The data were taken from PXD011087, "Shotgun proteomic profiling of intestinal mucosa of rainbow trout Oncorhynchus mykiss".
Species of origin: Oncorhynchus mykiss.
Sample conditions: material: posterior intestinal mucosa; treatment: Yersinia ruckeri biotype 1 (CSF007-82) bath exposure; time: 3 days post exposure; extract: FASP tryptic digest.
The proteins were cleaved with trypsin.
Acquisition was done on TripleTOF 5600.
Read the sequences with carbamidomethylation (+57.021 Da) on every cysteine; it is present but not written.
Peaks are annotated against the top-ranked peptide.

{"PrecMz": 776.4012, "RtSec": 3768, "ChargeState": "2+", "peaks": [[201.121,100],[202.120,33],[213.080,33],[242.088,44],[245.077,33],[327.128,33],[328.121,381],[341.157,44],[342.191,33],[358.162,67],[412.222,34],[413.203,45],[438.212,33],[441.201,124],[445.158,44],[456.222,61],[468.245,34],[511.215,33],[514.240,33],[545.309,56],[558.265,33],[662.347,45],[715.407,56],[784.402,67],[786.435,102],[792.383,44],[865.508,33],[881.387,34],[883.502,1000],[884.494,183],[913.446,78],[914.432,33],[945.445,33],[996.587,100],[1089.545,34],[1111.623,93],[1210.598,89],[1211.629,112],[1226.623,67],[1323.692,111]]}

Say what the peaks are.
883.502  y8
441.201  b4
1323.692  y12
786.435  y7
201.121  a2
996.587  y9
1111.623  y10
1226.623  y11
545.309  y4
715.407  y6
413.203  a4
662.347  y12^2
468.245  int PAGLE

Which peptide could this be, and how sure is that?
1. EVPDDLPAGLEQLR	high, 99%

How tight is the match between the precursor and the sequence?
Expected m/z 776.4043; deviation -4.0 ppm.